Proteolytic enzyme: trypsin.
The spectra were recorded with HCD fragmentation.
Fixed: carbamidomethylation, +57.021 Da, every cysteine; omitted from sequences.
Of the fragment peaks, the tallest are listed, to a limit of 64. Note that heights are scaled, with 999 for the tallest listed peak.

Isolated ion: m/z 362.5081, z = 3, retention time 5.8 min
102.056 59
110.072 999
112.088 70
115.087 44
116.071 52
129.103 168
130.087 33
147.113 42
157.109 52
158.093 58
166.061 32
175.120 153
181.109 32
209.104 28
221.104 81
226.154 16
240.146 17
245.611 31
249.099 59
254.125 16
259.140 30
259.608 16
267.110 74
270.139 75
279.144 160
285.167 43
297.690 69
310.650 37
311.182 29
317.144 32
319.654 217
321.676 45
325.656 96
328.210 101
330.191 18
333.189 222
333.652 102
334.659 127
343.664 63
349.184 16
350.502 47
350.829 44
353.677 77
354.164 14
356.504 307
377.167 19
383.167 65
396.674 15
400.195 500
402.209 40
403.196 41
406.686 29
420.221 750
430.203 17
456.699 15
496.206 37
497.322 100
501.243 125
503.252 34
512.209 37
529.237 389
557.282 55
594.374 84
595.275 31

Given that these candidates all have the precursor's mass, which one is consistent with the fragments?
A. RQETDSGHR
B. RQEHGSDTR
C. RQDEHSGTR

Choose C, RQDEHSGTR. Matching the b and y ions to the spectrum gives 2 for A, 2 for B and 11 for C.

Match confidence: 99%
Assigned peaks:
102.056 → imm(E)
110.072 → imm(H)
112.088 → imm(R-NH3)
157.109 → y1-H2O
158.093 → y1-NH3
175.120 → y1
249.099 → int EH-H2O
259.140 → y2-NH3
267.110 → int EH
270.139 → y5-H2O++
279.144 → y5++
285.167 → b2
333.189 → y3
333.652 → b5++
334.659 → y6-H2O++
343.664 → y6++
356.504 → prec-H2O+++
377.167 → b6++
383.167 → b3-NH3
396.674 → b7-H2O++
400.195 → b3
402.209 → y4-H2O
403.196 → y4-NH3
420.221 → y4
456.699 → y8-NH3++
501.243 → a4
512.209 → b4-NH3
529.237 → b4
557.282 → y5